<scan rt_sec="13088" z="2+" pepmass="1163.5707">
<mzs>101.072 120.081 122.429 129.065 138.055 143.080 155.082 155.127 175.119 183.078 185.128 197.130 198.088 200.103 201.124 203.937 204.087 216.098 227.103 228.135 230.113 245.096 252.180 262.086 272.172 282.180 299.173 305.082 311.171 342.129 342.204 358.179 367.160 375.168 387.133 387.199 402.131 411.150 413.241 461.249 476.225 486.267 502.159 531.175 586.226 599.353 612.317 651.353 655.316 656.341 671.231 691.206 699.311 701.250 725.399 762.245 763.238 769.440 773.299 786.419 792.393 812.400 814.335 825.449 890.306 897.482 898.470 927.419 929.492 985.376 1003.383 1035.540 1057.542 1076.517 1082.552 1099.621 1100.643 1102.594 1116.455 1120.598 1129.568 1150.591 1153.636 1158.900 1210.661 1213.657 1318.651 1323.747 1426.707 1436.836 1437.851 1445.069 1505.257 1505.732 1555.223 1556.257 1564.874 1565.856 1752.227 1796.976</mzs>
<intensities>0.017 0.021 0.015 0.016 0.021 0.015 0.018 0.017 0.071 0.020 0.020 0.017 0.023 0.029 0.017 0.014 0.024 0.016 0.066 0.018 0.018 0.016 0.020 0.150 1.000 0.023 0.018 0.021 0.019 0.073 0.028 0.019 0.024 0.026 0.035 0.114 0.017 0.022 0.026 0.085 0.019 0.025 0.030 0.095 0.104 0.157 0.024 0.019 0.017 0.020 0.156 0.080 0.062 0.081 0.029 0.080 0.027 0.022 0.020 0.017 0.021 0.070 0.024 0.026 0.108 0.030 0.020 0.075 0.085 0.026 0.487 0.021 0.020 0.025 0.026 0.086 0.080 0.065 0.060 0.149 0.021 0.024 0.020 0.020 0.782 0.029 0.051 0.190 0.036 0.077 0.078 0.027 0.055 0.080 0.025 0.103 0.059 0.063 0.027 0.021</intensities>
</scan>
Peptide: (ac)-M(ox)DPEC(cam)AQLLPALC(cam)AVLVDPR - 0.99
Modified residues: acetylation on the N-terminus, oxidation on M1, carbamidomethylation on C5 and carbamidomethylation on C13 | Formula: C99H164N26O32S3 | Precursor error: +4.4 ppm | Matched intensity: 62% | Bonds covered: 14 of 19 | Neutral mass: 2325.127 Da
Fragment ions:
y2 272.172
y11 1210.661
b8 1003.383
y12 1323.747
y5 599.353
y3 387.199
b7 890.306
PEC(cam)AQ internal 586.226
b4 531.175
y8 929.492
b5 691.206
b6 762.245
y13 13C 1437.851
y13 1436.836
DPE internal 342.129
y1 175.119
PE internal 227.103
PEC(cam)AQL internal 699.311
b9 1116.455
y14 1564.874
PEC(cam) internal 387.133
DPEC(cam) internal 502.159
AQ internal 200.103
b8-H2O 985.376
y4 486.267
PALC(cam)AV internal 612.317
LPA internal 282.180
b2 305.082
AL internal 185.128
y16++ 898.470
b3 402.131
immonium Q 101.072

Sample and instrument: Source species: Homo sapiens. Experimental condition: material: prostate tissue, FFPE radical prostatectomy; extract: whole cell protein extract, FASP digest; method: super-SILAC spike-in, SAX fractionation, Q Exactive. Peptides were generated by digestion with trypsin. The peptide ions were fragmented by HCD.